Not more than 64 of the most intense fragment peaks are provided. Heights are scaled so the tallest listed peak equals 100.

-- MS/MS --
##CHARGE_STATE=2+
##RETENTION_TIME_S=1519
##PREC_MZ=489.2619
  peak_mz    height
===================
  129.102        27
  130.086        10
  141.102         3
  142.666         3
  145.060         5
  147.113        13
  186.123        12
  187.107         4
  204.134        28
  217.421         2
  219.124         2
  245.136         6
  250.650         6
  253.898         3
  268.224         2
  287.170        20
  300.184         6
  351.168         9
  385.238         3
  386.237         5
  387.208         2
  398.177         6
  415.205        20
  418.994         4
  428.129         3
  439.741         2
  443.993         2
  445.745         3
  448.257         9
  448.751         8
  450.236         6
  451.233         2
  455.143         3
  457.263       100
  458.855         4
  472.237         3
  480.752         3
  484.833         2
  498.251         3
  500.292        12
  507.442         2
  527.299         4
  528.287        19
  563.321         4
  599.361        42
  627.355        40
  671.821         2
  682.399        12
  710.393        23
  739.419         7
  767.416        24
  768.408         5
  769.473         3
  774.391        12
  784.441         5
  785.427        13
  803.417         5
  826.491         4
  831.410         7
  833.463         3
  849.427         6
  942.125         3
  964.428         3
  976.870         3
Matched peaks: 129.102 [y1-H2O], 130.086 [y1-NH3], 145.060 [b2], 147.113 [y1], 186.123 [y2-H2O], 187.107 [y2-NH3], 204.134 [y2], 287.170 [y3-CH4SO], 351.168 [y3], 386.237 [y4-CH4SO], 387.208 [a4], 398.177 [b4-NH3], 415.205 [b4], 445.745 [y8^2], 450.236 [y4], 457.263 [precursor-CH4SO^2], 480.752 [precursor-NH3^2], 500.292 [a5], 528.287 [b5], 563.321 [y5], 599.361 [a6], 627.355 [b6], 710.393 [b7-CH4SO], 767.416 [b8-CH4SO], 774.391 [b7], 803.417 [a8], 826.491 [y8-CH4SO], 831.410 [b8], 833.463 [y7]
Plausible peptides:
1. SGNRIVM(ox)GK (confidence 99%)
PTMs: oxidation on M7
Calculated mass: 976.5124 Da
Backbone bonds with an ion: 7 of 8
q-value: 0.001
Source protein: Kinesin-like protein KIF1C (KIF1C, O43896)
Observed mass: 976.509 Da
Order not shown by the fragments: N3-R4

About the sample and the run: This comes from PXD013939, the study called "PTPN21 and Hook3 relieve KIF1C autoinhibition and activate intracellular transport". Origin (species): Homo sapiens. The sample: material: purified recombinant KIF1C-GFP; treatment: none (KIF1C alone); salt: 150 mM NaCl. Proteolysis: trypsin. Spectrometer: Orbitrap Fusion.